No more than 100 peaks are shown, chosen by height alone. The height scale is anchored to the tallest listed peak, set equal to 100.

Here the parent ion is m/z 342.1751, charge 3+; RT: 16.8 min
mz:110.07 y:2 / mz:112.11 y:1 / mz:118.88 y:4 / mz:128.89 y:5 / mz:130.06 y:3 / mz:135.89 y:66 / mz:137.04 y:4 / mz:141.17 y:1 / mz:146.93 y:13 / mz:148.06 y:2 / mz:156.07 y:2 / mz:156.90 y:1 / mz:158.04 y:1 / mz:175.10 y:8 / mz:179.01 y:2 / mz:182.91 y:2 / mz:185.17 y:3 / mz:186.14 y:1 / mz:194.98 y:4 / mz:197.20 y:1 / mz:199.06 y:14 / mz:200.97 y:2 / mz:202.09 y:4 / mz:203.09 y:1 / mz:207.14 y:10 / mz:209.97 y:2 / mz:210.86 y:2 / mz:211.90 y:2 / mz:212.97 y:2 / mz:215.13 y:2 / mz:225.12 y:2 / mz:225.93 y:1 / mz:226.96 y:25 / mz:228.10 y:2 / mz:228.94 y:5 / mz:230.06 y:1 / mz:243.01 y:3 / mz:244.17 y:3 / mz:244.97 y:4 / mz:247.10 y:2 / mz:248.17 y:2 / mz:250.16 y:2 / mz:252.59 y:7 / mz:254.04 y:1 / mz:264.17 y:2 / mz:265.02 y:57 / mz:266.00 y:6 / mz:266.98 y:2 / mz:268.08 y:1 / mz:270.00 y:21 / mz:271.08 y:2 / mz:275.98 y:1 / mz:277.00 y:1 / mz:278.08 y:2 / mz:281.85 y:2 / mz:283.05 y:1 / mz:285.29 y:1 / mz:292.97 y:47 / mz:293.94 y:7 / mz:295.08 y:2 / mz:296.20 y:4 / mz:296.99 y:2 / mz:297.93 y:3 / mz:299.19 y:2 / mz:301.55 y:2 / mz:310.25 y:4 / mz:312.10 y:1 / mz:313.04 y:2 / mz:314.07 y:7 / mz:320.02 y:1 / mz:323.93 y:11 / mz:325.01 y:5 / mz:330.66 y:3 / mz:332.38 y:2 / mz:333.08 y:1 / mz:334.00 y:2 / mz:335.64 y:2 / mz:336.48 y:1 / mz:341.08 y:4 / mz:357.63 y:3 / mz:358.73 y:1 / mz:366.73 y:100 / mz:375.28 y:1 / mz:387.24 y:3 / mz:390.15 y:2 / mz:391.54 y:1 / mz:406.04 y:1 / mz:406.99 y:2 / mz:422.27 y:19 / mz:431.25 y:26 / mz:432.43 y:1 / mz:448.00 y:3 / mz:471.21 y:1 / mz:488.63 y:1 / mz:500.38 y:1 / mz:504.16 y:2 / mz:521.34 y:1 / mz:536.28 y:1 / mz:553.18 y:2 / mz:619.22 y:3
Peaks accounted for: {"175.10": "y1", "619.22": "y5", "207.14": "y5+++", "366.73": "y6++", "431.25": "y7++", "292.97": "b2", "422.27": "y7-H2O++", "265.02": "a2", "135.89": "imm Y"}
Likeliest peptide: YEIDNSKR
Est. probability: 0.99
Also possible: none
Precursor error: +4.8 ppm; Share of listed intensity explained: 54%; Backbone bonds with an ion: 4 of 7; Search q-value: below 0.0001

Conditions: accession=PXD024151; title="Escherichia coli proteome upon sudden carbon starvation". Species sampled: Escherichia coli. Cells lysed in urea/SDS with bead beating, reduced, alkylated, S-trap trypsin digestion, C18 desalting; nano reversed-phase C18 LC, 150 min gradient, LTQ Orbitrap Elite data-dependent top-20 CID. Conditions of this sample: material: cells. The sample was digested using trypsin. Mass spectrometer LTQ Orbitrap Elite, fragmentation CID. Fragment masses are of low resolution, good to about 0.5 m/z.